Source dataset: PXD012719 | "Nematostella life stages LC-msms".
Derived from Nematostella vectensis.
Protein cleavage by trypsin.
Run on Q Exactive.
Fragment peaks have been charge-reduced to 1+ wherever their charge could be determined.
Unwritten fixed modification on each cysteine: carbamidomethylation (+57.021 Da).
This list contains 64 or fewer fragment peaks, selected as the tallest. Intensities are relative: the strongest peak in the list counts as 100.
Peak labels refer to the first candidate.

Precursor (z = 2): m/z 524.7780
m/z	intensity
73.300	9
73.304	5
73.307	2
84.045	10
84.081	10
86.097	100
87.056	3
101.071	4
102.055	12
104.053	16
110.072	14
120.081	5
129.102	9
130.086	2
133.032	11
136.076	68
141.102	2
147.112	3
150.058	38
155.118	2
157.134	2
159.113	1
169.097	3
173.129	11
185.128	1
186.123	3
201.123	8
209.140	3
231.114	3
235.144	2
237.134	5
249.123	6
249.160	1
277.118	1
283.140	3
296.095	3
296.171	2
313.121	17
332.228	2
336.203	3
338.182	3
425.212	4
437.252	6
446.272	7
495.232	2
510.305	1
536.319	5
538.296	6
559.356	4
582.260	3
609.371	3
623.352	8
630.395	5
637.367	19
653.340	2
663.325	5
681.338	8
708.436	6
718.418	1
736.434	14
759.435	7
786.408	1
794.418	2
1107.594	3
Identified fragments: 86.10: imm. L/I; 104.05: imm. M; 110.07: imm. H; 136.08: imm. Y; 150.06: y1; 173.13: a2; 201.12: b2; 209.14: internal-HV-CO; 237.13: internal-HV; 313.12: y2; 336.20: internal-HVV; 338.18: internal-SLH; 425.21: internal-SSLH; 437.25: internal-SLHV; 510.31: a5; 538.30: b5; 609.37: a6; 637.37: b6; 708.44: a7; 718.42: b7-H2O; 736.43: b7
Top hit: LSSLHVVYM
Confidence: 95%
Formula: C48H77N11O13S
Error: -0.8 ppm
Explained intensity: 66%
Backbone bonds with an ion: 5 of 8
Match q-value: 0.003
Protein: Vitellogenin (NEMVEDRAFT_v1g205229, A7S177)
Position in protein: 1427-1435
Species: Nematostella vectensis
Measured neutral mass: 1047.541 Da